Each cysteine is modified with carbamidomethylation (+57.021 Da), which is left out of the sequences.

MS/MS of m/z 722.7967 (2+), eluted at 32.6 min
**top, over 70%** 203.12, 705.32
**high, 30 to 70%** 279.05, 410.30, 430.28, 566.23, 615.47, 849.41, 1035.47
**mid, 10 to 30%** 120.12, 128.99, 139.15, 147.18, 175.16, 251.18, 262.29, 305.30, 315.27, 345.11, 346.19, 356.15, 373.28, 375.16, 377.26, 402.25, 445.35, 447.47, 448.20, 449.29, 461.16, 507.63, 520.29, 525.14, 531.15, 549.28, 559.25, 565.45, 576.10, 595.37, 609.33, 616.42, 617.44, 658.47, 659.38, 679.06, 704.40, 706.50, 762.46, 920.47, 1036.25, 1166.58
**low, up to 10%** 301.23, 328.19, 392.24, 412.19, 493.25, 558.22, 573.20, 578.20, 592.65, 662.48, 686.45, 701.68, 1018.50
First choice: MM(ox)MDASNQQSSAK (50%); alternatively M(ox)MMDASNQQSSAK (45%)
Localization is not certain.
Peak assignments, taking the likeliest candidate: 147.18 [y1] | 251.18 [a2] | 279.05 [b2] | 305.30 [y3] | 375.16 [y4-NH3] | 392.24 [y4] | 410.30 [b3] | 520.29 [y5] | 525.14 [b4] | 578.20 [b5-H2O] | 762.46 [y7] | 849.41 [y8] | 920.47 [y9] | 1018.50 [y10-NH3] | 1035.47 [y10] | 1166.58 [y11]

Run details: Sample details: organism: Salmonella enterica serovar Typhimurium; material: cells; medium: M9CA medium with glucose. Enzymatic digestion was performed using trypsin. Instrument of acquisition: Orbitrap Fusion Lumos. Fragment masses are of low resolution, good to about 0.5 m/z.